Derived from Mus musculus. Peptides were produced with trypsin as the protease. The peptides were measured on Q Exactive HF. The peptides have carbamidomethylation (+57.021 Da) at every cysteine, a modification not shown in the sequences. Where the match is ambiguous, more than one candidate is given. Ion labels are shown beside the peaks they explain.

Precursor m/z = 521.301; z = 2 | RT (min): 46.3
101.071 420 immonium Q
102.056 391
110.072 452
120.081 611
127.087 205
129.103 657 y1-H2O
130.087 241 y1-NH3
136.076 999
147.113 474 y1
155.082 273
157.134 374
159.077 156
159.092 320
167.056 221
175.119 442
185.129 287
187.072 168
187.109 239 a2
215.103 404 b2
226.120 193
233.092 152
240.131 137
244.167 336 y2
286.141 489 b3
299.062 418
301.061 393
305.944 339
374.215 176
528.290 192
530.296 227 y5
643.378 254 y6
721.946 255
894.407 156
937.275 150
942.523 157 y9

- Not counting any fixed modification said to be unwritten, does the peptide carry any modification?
  Negative.

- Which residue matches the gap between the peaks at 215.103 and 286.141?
  Delta = 71.038; match: alanine (A) (residue mass 71.037).

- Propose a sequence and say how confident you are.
  1. VDALLSAQPK (0.99)

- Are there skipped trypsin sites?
  Missed cleavages: none.

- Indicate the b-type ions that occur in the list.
  b2 and b3.

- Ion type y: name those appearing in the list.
  y1, y2, y5, y6 and y9.